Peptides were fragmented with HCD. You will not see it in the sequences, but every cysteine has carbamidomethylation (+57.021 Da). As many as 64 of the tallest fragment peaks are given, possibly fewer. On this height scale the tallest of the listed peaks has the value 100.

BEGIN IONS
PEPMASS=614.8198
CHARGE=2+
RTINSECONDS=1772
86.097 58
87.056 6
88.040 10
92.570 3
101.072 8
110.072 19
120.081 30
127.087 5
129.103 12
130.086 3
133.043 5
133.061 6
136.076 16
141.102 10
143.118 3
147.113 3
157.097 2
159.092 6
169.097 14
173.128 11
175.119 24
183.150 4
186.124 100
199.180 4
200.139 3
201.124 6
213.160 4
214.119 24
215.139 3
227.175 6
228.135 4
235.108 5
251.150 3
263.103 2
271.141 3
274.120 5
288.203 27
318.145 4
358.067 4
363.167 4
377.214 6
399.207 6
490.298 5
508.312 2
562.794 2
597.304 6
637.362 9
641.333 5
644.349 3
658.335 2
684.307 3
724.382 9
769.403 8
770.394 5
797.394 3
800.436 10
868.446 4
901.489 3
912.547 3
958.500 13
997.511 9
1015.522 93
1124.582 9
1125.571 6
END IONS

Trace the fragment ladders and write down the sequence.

For the precursor at m/z 614.8198 in charge state 2+, the neutral mass is 1227.625 Da.

y ladder as read from the C-terminus, with water plus a proton (19.018) as the base:
y1 175.119: +156.101 = R
y3 377.214: +202.095 = a gap that could be A + M, or T + T
y4 490.298: +113.084 = L/I
y5 637.362: +147.064 = F
y6 800.436: +163.074 = Y
y8 958.500: +158.064 = a gap that could be A + S, or G + T
y9 1015.522: +57.022 = G
Going from the last y ion to the whole peptide (MH+): 213.11 = a gap that could be G + R, or N + V

b ladder (N-terminus first), start = proton (1.007):
b2 214.119: +213.112 = a gap that could be G + R, or N + V
b3 271.141: +57.022 = G

Partial sequence: <213.112>G<158.064>YFL<202.095>R. L stands for leucine or isoleucine, which have the same mass.

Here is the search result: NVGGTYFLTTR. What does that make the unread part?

The gap of 213.112 is NV, calculated 213.111.
The gap of 158.064 is GT, calculated 158.069.
The gap of 202.095 is TT, calculated 202.095.
Calculated mass 1227.625 Da; observed 1227.625 Da.

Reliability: 99%
Annotation: 86.097 (immonium L/I); 87.056 (a1); 120.081 (immonium F); 129.103 (int. VG-CO); 136.076 (immonium Y); 157.097 (int. VG); 175.119 (y1); 186.124 (a2); 214.119 (b2); 215.139 (int. LT); 271.141 (b3); 377.214 (y3); 490.298 (y4); 637.362 (y5); 800.436 (y6); 958.500 (y8); 997.511 (y9-H2O); 1015.522 (y9)